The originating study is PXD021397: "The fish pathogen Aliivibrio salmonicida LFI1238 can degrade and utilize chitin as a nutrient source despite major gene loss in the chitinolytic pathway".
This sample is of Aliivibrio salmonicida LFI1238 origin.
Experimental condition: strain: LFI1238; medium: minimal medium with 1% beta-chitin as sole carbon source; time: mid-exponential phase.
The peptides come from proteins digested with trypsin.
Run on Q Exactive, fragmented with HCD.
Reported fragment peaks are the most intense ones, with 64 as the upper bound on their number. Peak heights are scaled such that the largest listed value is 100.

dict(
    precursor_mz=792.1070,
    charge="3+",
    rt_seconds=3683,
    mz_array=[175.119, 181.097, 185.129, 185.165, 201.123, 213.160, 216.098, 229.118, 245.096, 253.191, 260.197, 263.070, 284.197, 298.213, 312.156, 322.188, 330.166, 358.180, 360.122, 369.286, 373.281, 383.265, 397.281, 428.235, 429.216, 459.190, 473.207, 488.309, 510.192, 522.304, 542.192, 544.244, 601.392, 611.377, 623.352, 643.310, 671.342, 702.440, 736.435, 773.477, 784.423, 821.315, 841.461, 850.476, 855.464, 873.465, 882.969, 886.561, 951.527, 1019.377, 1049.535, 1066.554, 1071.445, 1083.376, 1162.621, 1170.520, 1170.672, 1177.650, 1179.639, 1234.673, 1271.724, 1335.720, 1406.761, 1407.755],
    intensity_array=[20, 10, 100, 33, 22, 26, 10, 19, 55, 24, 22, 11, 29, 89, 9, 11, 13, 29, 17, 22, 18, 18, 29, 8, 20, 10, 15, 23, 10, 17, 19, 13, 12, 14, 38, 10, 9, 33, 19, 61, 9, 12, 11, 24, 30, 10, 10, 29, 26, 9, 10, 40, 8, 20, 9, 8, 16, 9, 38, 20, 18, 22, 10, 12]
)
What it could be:
1. IALVVDPM[Oxidation]LATGGSM[Oxidation]IATLDLLK - 0.99
Theoretical neutral mass: 2373.2899 Da
Mass error: +3.9 ppm
Bonds covered: 16 of 22
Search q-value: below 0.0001
From protein: Uracil phosphoribosyltransferase (upp, B6EJU2)
Observed mass: 2373.299 Da
Residues whose order the peaks leave open: I1-A2, V5-D6, P7-M8, G13-M15, L22-K23
Fragment ions:
  260.20 y2
  373.28 y3
  488.31 y4
  601.39 y5
  702.44 y6
  773.48 y7
  886.56 y8
  1177.65 y11
  1234.67 y12
  1335.72 y13
  1406.76 y14
  185.13 b2
  298.21 b3
  397.28 b4
  611.38 b6
  855.46 b8
  1170.67 y12-CH4SO
  1271.72 y13-CH4SO
  873.47 y17-H2O^2
  1179.64 b12-H2O
  369.29 a4
  185.17 internal LV-CO
  201.12 internal LD-CO
  213.16 internal LV
  216.10 internal TGG
  229.12 internal LD
  245.10 internal PM[Oxidation]
  284.20 internal ALV
  312.16 internal VDP
  330.17 internal TLD
  358.18 internal PM[Oxidation]L
  360.12 internal DPM[Oxidation]
  383.27 internal ALVV
  429.22 internal PM[Oxidation]LA
  459.19 internal VDPM[Oxidation]
  473.21 internal DPM[Oxidation]L
Probably co-isolated: M[Oxidation]KDDEWM[Oxidation]DILDTNLTSIFR/3 at m/z 792.37, with y1 175.12, y2 322.19, y4 522.30, y5 623.35, y6 736.44, b6 821.32, y7 850.48, y8 951.53, y9 1066.55, b8 1083.38, y12 1407.76